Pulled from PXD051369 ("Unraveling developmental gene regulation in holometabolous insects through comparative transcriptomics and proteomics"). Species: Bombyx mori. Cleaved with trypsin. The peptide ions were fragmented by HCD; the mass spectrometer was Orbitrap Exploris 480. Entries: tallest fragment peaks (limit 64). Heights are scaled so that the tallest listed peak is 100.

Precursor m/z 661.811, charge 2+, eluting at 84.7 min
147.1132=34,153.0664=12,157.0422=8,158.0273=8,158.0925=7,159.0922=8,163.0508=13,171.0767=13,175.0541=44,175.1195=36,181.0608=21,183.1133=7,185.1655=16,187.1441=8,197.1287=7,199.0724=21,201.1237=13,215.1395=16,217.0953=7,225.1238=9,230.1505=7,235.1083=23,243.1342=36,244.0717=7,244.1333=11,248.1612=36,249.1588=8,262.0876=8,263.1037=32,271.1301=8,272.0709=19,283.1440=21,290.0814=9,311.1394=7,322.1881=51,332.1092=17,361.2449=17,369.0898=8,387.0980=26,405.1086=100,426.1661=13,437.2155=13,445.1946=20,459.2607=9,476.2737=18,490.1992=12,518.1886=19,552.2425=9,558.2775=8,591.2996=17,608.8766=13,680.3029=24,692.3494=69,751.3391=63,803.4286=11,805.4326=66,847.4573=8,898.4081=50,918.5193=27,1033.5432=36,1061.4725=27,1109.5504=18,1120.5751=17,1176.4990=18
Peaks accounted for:
147.1132 → y1
175.0541 → a1
187.1441 → int(LT-28)
197.1287 → int(LT-18)
215.1395 → int(LT)
230.1505 → y2-18
248.1612 → y2
262.0876 → a2
272.0709 → b2-18
290.0814 → b2
332.1092 → int(TDD)
361.2449 → y3
387.0980 → b3-18
405.1086 → b3
445.1946 → int(LTDD)
476.2737 → y4
490.1992 → a4
518.1886 → b4
591.2996 → y5
692.3494 → y6
805.4326 → y7
918.5193 → y8
1033.5432 → y9
1120.5751 → y10
Hits:
- [Acetyl]-C[Carbamidomethyl]SDLLTDDITK [high]
Mods: acetylation on the N-terminus and carbamidomethylation on C1
Molecular formula: C54H91N13O23S
Cleavages seen: 10 of 10
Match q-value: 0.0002
Protein: Lysozyme (P48816)
Location: 93-103
Organism: Bombyx mori